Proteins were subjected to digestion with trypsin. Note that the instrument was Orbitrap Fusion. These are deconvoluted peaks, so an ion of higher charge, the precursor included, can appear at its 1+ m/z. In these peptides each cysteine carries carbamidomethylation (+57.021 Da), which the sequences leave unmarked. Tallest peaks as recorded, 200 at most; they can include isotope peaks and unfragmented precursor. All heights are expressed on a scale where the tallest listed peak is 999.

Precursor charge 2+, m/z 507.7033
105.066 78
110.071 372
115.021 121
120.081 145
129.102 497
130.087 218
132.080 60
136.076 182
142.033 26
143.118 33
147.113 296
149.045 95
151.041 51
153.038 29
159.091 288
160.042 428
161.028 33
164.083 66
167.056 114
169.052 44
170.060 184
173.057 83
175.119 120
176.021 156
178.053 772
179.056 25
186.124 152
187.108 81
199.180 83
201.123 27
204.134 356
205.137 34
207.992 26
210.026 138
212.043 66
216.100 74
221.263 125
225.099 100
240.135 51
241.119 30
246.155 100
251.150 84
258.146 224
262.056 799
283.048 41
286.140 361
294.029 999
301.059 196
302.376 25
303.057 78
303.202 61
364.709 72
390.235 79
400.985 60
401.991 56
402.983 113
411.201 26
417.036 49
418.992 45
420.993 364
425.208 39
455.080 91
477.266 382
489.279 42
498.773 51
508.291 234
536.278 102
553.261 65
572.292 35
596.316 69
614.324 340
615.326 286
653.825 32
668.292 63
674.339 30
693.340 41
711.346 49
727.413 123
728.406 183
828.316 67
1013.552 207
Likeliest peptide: WCDAGYDK (90%)
Mods: only the fixed ones | Formula: C44H59N11O15S | Error: +0.8 ppm | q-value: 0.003 | Precursor neutral mass: 1013.392 Da | Stretches of unproven order: A4-G5, Y6-D7
Identified fragments: 129.102 = y1-H2O, 130.087 = y1-NH3, 136.076 = immonium Y, 147.113 = y1, 159.091 = immonium W, 425.208 = y3, 553.261 = y5, 668.292 = y6, 828.316 = y7